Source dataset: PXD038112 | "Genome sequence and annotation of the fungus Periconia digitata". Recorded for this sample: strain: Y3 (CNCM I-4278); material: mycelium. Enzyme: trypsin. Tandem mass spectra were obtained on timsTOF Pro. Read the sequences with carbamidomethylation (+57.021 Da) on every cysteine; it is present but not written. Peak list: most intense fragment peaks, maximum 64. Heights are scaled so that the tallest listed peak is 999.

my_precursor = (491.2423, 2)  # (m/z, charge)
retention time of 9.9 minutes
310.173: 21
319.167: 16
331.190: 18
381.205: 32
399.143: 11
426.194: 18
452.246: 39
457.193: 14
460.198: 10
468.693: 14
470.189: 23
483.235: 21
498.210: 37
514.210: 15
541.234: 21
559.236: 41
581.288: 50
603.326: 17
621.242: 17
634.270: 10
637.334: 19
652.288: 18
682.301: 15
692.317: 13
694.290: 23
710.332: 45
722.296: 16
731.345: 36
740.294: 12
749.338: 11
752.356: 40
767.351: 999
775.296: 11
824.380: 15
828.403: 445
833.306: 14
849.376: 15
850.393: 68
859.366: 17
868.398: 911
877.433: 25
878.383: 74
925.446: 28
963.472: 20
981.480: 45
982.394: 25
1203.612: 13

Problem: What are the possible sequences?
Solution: ITGEEAAYK [almost certain]

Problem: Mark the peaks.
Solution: y7 767.351, y8 868.398, y8-H2O 850.393, y5 581.288, y6 710.332, precursor 981.480, y4 452.246, y2 310.173, y8-NH3++ 426.194, y6-H2O 692.317, y7-H2O 749.338

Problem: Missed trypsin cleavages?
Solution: None.